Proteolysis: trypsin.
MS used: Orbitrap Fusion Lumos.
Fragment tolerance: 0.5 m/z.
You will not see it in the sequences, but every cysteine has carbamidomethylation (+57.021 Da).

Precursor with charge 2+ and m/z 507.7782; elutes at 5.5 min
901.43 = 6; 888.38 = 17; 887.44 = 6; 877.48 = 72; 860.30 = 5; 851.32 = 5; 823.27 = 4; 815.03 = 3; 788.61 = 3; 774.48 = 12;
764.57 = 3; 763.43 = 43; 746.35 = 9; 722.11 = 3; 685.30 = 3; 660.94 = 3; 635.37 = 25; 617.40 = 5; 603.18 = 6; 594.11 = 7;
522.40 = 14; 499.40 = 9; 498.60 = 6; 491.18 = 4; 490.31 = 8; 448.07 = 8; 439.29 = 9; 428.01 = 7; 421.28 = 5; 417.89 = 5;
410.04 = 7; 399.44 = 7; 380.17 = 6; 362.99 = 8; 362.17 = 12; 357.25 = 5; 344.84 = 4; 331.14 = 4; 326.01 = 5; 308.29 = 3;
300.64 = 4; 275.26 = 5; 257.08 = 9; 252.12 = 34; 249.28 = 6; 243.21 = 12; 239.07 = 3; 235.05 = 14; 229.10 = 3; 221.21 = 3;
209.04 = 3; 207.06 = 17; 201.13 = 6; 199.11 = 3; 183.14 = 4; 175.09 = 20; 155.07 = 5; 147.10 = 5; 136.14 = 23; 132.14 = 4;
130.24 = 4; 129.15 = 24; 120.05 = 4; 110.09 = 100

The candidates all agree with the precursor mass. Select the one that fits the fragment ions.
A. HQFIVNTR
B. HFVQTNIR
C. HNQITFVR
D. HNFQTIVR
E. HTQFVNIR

Answer: C
Match counts for b and y ions: 3 for A, 5 for B, 10 for C, 7 for D and 4 for E.

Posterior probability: 0.99
Peak annotations: y1 175.09, y3 421.28, y4 522.40, y5 635.37, y6 763.43, y7 877.48, y7++ 439.29, b2 252.12, b3 380.17, y2-NH3 257.08, y5-H2O 617.40, y6-NH3 746.35, b2-NH3 235.05, b3-H2O 362.17, imm F 120.05, y6 iso1 764.57